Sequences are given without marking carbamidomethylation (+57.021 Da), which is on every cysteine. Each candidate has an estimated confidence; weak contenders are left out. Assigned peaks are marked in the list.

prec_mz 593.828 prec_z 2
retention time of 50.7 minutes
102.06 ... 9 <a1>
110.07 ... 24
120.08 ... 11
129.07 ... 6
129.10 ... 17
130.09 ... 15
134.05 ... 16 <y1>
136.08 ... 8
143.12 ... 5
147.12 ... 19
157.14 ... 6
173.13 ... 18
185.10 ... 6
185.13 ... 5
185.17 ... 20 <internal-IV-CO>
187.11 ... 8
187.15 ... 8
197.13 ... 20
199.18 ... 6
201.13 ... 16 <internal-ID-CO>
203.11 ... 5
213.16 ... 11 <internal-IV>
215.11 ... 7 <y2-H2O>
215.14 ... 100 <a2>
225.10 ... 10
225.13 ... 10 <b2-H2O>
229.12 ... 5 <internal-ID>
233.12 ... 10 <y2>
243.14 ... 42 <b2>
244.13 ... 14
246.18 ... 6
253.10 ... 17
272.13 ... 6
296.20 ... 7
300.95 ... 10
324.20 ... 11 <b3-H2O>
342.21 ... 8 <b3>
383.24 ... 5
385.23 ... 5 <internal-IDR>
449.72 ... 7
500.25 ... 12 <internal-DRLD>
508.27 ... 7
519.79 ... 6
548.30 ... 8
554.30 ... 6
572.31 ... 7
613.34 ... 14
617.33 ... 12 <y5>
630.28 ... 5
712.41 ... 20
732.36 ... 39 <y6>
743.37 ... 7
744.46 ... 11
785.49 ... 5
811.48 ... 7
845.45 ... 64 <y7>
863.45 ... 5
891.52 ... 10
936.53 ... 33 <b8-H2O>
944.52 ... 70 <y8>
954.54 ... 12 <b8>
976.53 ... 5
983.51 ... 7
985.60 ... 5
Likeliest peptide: EIVIDRLDVD
How sure: 0.99
PTMs: none; Calculated mass: 1185.6241 Da; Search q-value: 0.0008; Protein: Acyl carrier protein (acpA, A0A1D2KVW7); Measured neutral mass: 1185.641 Da; Peptide ends: one end was not made by the enzyme; Order not fixed by the main ion series: E1-I2, R6-D8

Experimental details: Sample conditions: material: bacterial cells; medium: meat simulation medium; time: exponential growth phase. Cleavage enzyme: trypsin. Instrument: Q Exactive HF-X, HCD.